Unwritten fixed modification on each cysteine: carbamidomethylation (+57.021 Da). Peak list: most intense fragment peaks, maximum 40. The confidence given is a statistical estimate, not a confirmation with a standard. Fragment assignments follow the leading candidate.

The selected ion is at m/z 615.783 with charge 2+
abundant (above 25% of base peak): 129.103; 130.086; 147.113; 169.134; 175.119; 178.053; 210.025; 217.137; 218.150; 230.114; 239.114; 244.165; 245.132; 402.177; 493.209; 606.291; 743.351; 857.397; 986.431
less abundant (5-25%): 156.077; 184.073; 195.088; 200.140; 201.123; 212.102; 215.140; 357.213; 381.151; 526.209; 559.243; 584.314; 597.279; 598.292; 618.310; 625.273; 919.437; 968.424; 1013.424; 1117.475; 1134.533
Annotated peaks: 129.10 y1-H2O | 130.09 y1-NH3 | 147.11 y1 | 200.14 y2-H2O | 201.12 y2-NH3 | 217.14 a2 | 218.15 y2 | 245.13 b2 | 381.15 internal ENH | 493.21 y4 | 526.21 internal HICD | 559.24 y9(2+) | 597.28 a5 | 606.29 y5 | 625.27 b5 | 743.35 y6 | 857.40 y7 | 968.42 y8-H2O | 986.43 y8 | 1013.42 b8 | 1117.48 y9
Candidates, best first: {"IMENHICDAK": "99%"}
Modifications: only the fixed ones
Bond coverage: 8 of 9
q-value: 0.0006
Observed mass: 1229.551 Da

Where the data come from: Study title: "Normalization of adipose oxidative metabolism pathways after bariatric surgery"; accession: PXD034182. Source organism: Homo sapiens. Experimental condition: material: subcutaneous abdominal adipose tissue; clinical group: morbid obesity; time: baseline (at surgery). Peptides were generated by digestion with trypsin. MS instrument: Q Exactive HF | fragmentation: HCD.